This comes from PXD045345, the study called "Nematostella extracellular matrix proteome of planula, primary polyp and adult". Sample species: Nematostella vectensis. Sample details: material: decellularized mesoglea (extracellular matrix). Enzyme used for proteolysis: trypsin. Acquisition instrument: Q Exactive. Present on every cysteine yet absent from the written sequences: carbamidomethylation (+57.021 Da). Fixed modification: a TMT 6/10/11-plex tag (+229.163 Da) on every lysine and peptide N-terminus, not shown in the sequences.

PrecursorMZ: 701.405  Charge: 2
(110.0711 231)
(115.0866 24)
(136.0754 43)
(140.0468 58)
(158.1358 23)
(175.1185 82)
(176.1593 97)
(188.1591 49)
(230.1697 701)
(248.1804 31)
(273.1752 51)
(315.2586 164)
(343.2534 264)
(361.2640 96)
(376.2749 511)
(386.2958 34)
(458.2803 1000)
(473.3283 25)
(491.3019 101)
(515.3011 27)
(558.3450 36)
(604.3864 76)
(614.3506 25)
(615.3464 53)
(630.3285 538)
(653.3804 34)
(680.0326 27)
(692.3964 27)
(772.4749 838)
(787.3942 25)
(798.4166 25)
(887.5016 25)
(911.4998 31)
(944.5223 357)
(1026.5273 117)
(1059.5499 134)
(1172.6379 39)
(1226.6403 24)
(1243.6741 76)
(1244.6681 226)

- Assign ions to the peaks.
    230.1697 cleaved tag
  315.2586 a1+
  343.2534 b1+
  376.2749 y1+
  458.2803 b2+
  491.3019 y2+
  515.3011 b3+
  604.3864 y3+
  630.3285 b4+
  692.3964 precursor-H2O++
  772.4749 y5+
  798.4166 b6+
  887.5016 y6+
  911.4998 b7+
  944.5223 y7+
  1026.5273 b8+
  1059.5499 y8+

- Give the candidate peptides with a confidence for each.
  LDGDPALDK (confidence 99%)

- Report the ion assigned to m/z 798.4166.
  Ion: b6+. m/z: 798.4166. Corresponds to the first 6 residues (LDGDPA), charge 1+.

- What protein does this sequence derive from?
  VWFA domain-containing protein (NEMVEDRAFT_v1g207953, A7S7E3), residues 3394 to 3402.